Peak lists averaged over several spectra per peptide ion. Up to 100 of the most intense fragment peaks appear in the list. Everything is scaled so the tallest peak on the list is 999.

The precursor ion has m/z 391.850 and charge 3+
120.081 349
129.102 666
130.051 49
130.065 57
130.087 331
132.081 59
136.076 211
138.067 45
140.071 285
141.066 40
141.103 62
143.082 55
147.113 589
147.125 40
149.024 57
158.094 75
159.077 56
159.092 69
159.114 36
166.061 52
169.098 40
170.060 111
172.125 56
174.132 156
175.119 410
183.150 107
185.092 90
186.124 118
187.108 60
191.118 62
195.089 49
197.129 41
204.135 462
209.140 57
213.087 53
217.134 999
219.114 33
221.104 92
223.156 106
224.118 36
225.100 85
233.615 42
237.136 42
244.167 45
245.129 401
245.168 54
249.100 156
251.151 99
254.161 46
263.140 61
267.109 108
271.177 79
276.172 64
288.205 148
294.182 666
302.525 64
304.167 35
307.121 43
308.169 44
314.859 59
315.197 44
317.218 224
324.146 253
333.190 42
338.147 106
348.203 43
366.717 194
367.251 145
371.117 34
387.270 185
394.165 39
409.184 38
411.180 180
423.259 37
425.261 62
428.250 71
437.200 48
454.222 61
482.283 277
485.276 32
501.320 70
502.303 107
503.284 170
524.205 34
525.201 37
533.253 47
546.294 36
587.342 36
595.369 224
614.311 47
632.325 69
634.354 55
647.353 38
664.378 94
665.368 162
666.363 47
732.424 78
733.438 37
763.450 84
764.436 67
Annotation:
- y1-H2O, 129.102
- y1-NH3, 130.087
- y1, 147.113
- imm(W), 159.092
- y3++, 159.114
- y2-H2O, 186.124
- y2-NH3, 187.108
- y2, 204.135
- y3, 317.218
- b2, 324.146
- b3, 411.180
- y4-H2O, 428.250
- y5-H2O, 485.276
- y5, 503.284
- b4-H2O, 524.205
- y6-H2O, 614.311
- y6, 632.325
Top hit: WHSMEGELGK (99%)
Modified residues: none
Share of listed intensity explained: 28%
Bond coverage: 7 of 9
Protein's organism: Escherichia coli

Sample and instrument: The specimen is from Escherichia coli. Fragmentation was done with HCD.